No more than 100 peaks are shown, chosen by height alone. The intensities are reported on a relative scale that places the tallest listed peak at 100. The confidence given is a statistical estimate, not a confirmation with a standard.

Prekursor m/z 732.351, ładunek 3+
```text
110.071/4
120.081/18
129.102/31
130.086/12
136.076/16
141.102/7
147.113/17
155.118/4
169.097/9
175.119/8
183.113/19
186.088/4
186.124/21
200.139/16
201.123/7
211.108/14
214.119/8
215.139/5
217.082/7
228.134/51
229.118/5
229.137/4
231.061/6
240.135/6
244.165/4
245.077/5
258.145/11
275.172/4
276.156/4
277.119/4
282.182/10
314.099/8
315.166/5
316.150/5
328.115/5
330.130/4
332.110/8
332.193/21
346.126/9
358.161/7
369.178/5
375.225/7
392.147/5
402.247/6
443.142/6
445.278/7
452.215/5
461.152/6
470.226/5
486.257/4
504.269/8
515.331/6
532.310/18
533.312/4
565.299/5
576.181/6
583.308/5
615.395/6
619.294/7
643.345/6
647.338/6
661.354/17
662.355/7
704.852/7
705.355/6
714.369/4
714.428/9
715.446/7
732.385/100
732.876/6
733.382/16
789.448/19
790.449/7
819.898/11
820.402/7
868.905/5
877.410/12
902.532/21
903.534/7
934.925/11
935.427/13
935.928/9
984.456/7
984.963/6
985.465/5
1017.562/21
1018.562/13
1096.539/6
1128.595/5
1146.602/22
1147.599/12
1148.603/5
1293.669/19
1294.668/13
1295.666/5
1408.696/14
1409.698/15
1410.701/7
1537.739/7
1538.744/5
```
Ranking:
1. INVDDTEN(deam)FEDLKESIGQK - 99%
Modifications: deamidation on N8 | Share of listed intensity explained: 70% | Backbone bonds with an ion: 17 of 18
Peaks accounted for:
228.134	b2
129.102	y1-H2O
1146.602	y10
332.193	y3
1017.562	y9
186.124	internal-NV-CO
902.532	y8
789.448	y7
183.113	internal-SI-H2O
1293.669	y11
532.310	y5
120.081	imm(F)
147.113	y1
661.354	y6
200.139	a2
1409.698	y12 M+1
1408.696	y12
211.108	b2-NH3
1294.668	y11 M+1
935.427	y16^2+ M+1
1018.562	y9 M+1
1147.599	y10 M+1
877.410	y15^2+
130.086	y1-NH3
934.925	y16^2+
258.145	y2-NH3
819.898	y14^2+
935.928	y16^2+ M+2
346.126	internal-DTE
332.110	internal-DDT
214.119	internal-NV
314.099	internal-DDT-H2O
1537.739	y13
201.123	internal-SI
217.082	internal-DT
358.161	internal-EDL
984.456	y17^2+
662.355	y6 M+1
903.534	y8 M+1
790.449	y7 M+1
445.278	y4
704.852	y12^2+
1410.701	y12 M+2
820.402	y14^2+ M+1
231.061	internal-DD
647.338	y11^2+
461.152	internal-DDTE
705.355	y12^2+ M+1
643.345	y6-H2O
984.963	y17^2+ M+1
229.118	internal-DL
328.115	internal-DTE-H2O
245.077	internal-EN(deam)
1295.666	y11 M+2
1538.744	y13 M+1
1148.603	y10 M+2
315.166	y3-NH3
985.465	y17^2+ M+2
1128.595	y10-H2O
392.147	internal-EN(deam)F
868.905	y15-NH3^2+
330.130	internal-VDD
186.088	internal-GQ
229.137	b2 M+1
275.172	y2
533.312	y5 M+1
486.257	internal-EDLK
277.119	internal-FE

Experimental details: The sample is from Borreliella burgdorferi. Experimental condition: run type: fraction series; strain: B31-5A4; extract: total proteome, high pH reversed-phase fractionation; fraction: fraction 9.